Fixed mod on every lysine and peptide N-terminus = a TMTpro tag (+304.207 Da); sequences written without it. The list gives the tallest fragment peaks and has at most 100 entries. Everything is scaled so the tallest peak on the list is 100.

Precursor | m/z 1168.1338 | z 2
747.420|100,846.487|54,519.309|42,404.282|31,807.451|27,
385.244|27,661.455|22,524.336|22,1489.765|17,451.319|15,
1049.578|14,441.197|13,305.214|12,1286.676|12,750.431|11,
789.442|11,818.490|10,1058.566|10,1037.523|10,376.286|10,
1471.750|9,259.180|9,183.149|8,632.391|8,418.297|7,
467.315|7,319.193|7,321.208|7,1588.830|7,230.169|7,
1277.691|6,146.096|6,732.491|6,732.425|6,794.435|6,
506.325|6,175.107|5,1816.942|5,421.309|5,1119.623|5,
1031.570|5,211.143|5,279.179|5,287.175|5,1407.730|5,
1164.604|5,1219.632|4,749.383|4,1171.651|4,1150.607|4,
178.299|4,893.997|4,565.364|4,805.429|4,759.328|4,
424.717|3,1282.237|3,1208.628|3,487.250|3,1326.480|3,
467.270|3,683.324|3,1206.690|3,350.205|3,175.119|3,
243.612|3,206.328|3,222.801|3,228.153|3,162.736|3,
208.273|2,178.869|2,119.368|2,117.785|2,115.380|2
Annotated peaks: -
Hits: unknown
Measured neutral mass: 2334.253 Da

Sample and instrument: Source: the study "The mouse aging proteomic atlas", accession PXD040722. The sample is from Mus musculus. Experimental condition: strain: C57BL/6J; genotype: wild type; mixed in run: ages 6, 15, 24 and 30 months. The peptides come from proteins digested with trypsin. Mass spectrometer used: Orbitrap Fusion Lumos.